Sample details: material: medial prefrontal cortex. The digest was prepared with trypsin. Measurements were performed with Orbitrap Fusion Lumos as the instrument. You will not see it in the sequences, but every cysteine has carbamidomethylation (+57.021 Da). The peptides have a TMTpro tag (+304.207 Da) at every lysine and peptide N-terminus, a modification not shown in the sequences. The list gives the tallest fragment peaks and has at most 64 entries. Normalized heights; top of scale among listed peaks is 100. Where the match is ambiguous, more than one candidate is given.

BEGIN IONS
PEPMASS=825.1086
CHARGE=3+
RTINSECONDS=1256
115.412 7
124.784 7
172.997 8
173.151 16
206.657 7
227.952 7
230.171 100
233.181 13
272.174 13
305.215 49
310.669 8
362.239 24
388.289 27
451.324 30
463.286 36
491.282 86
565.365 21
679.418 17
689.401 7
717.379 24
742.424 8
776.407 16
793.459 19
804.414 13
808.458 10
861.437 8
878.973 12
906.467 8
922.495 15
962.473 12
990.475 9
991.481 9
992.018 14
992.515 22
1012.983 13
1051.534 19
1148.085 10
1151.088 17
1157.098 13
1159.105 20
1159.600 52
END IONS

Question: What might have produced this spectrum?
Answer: GEPESGEKEENNNK (confident)

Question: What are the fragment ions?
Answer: 305.215 -> whole tag, 362.239 -> b1, 451.324 -> y1, 463.286 -> a2, 491.282 -> b2, 565.365 -> y2, 679.418 -> y3, 717.379 -> b4, 742.424 -> y7 2+, 776.407 -> b9 2+, 793.459 -> y4, 804.414 -> b5, 861.437 -> b6, 878.973 -> y10 2+, 922.495 -> y5, 990.475 -> b7, 991.481 -> b7 iso1, 992.018 -> y12 2+, 992.515 -> y12 2+ iso1, 1051.534 -> y6

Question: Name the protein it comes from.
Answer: Heterochromatin protein 1-binding protein 3 (Hp1bp3, Q3TEA8), residues 98 to 111.

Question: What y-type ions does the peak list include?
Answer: y1, y2, y3, y4, y5, y6, y7, y10 and y12.

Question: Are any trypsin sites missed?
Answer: The count is 1, after K8.

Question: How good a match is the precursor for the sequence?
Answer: The calculated value is m/z 825.1044, and the resulting error is +5.1 ppm.